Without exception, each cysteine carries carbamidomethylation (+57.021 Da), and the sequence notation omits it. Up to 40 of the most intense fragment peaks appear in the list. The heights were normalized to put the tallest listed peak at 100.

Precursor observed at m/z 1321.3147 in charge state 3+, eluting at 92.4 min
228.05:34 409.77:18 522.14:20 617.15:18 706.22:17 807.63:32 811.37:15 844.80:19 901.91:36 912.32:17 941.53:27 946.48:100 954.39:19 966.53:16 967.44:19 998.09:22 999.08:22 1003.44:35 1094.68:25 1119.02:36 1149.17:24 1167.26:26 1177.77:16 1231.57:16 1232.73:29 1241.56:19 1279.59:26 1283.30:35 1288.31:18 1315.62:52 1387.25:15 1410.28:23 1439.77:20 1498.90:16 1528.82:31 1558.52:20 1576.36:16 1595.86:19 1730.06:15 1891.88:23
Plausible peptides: not identified
Neutral mass: 3960.922 Da

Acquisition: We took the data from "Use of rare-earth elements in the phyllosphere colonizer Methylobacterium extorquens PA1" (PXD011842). The sample was obtained from Methylorubrum extorquens PA1. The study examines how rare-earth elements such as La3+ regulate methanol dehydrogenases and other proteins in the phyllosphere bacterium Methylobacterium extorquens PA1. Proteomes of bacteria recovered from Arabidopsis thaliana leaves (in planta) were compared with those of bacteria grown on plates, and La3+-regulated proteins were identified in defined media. The peptides result from digestion with trypsin. Precursors were fragmented using HCD; instrument: Orbitrap Fusion. Fragments were measured at unit resolution, so match them within 0.5 m/z.